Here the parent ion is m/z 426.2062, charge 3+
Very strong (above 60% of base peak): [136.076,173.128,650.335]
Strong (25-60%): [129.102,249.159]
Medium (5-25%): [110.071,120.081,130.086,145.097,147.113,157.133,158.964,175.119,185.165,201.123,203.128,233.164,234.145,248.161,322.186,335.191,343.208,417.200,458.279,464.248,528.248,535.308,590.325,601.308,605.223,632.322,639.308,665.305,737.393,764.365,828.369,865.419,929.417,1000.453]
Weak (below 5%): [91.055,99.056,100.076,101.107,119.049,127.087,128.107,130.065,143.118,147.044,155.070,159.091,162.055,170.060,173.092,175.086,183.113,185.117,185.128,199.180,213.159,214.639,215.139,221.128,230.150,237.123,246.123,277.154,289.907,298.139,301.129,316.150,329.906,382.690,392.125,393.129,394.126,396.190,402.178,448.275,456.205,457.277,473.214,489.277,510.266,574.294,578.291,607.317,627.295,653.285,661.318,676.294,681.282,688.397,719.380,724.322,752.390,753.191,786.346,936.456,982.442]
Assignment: YIATYHSM[+15.9949]FK (confidence 0.99)
PTMs: oxidation on M8 | Elemental formula: C60H85N13O16S | Calculated monoisotopic mass: 1275.5958 Da | Error: +0.8 ppm | Taxon: Candidatus Nitrosocaldus | Neutral mass: 1275.597 Da
Assignments:
101.107,imm K
110.071,imm H
120.081,imm F
129.102,y1-H2O
130.086,y1-NH3
136.076,imm Y
147.113,y1
249.159,a2
277.154,b2
402.178,internal TYH
456.205,y7-H2O(2+)
464.248,y4-CH4SO
473.214,internal ATYH
528.248,y4
601.308,y5-CH4SO
665.305,y5
828.369,y6
865.419,y7-CH4SO
929.417,y7
936.456,y8-CH4SO
982.442,y8-H2O
1000.453,y8

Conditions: The sample derives from Candidatus Nitrosocaldus cavascurensis. Experimental condition: material: cell membrane fraction; medium: freshwater medium with 1 mM ammonium chloride and 1 mM pyruvate; setting: bioreactor batch culture at 68 °C, pH 7.0; extract: n-dodecyl-beta-D-maltoside solubilized membrane proteins, blue-native PAGE gel bands. Digestion protease: trypsin. These spectra were measured on Q Exactive HF. Fragments with a clear isotope pattern were recalculated as singly charged ions.